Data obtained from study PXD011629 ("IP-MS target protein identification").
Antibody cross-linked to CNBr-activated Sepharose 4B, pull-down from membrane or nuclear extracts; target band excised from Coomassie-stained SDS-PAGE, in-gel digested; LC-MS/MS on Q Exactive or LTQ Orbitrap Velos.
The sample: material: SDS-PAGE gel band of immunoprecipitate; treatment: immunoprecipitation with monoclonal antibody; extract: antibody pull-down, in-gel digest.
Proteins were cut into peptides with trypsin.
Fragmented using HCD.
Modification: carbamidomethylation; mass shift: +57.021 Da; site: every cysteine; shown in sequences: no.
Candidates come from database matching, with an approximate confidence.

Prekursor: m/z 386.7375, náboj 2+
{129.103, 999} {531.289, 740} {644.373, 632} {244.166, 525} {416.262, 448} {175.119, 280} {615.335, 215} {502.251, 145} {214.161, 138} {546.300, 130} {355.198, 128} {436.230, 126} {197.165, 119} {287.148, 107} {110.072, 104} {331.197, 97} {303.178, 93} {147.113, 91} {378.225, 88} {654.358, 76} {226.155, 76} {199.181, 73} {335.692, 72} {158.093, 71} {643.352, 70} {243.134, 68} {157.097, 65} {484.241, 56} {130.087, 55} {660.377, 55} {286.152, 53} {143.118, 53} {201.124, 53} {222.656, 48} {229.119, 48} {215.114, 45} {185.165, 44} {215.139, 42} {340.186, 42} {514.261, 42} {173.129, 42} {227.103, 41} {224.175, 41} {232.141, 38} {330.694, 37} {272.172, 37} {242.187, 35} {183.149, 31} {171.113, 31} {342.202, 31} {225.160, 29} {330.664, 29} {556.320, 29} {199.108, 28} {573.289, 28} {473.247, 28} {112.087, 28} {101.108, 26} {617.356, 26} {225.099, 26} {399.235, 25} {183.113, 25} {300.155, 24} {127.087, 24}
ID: KLDLAGR 99%
Molecular formula: C33H61N11O10 | Monoisotopic mass: 771.4603 Da | Error: +0.2 ppm | Bonds covered: 6 of 6 | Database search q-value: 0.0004 | Protein: Rho GTPase-activating protein 31 (arhgap31, E9QGF9) | Protein's organism: Danio rerio
Annotated peaks: 175.119 = y1 | 232.141 = y2 | 303.178 = y3 | 416.262 = y4 | 531.289 = y5 | 644.373 = y6 | 242.187 = b2 | 158.093 = y1-NH3 | 215.114 = y2-NH3 | 286.152 = y3-NH3 | 399.235 = y4-NH3 | 514.261 = y5-NH3 | 224.175 = b2-H2O | 225.160 = b2-NH3 | 340.186 = b3-NH3 | 101.108 = a1 | 378.225 = p-NH3²⁺ | 300.155 = int. DLA | 342.202 = int. LDL | 112.087 = Imm-R-NH3